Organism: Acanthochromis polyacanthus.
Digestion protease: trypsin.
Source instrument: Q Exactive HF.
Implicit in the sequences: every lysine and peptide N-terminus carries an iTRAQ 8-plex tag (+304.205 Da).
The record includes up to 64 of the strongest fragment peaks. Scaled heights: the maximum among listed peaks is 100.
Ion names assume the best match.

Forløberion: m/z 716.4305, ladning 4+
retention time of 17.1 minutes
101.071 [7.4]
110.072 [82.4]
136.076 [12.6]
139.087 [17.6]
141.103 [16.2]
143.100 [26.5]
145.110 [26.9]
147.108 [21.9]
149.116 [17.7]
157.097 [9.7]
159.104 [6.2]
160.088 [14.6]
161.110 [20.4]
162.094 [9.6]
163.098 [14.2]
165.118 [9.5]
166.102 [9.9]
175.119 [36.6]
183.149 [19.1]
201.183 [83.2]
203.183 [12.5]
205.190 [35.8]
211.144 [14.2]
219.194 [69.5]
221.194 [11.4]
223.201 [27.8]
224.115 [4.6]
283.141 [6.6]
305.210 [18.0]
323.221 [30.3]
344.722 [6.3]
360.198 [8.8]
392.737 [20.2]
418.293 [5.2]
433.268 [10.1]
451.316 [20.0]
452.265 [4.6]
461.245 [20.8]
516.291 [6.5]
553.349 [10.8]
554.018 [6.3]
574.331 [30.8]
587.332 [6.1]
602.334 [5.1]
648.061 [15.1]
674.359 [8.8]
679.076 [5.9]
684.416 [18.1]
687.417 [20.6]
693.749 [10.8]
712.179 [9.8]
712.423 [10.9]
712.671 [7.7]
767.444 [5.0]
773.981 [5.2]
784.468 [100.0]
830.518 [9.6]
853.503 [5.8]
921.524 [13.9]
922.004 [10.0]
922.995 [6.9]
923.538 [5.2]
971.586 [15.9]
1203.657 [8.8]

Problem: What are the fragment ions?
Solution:
m/z 175.12: y1
m/z 360.20: y3
m/z 461.25: y4
m/z 574.33: y5
m/z 687.42: y6
m/z 784.47: y7
m/z 392.74: y7^2
m/z 921.52: y8
m/z 1203.66: y11
m/z 602.33: y11^2
m/z 433.27: b1
m/z 344.72: b3^2
m/z 773.98: b8^2
m/z 830.52: b9^2
m/z 554.02: b9^3
m/z 971.59: b12^2
m/z 648.06: b12^3
m/z 693.75: b13^3
m/z 767.44: y7-NH3
m/z 452.27: y8-H2O^2
m/z 712.18: precursor-NH3^4
m/z 283.14: internal-PAN
m/z 101.07: imm. Q
m/z 110.07: imm. H
m/z 305.21: tag ion
m/z 712.42: precursor-NH3^4 M+1
m/z 712.67: precursor-NH3^4 M+2

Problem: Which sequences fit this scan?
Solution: QVRPVTEKLPANHPLLTGQR
ID confidence: firm
Alternative assignments: none in contention

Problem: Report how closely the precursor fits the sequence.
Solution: m/z (calc) = 716.4276; error = +4.0 ppm.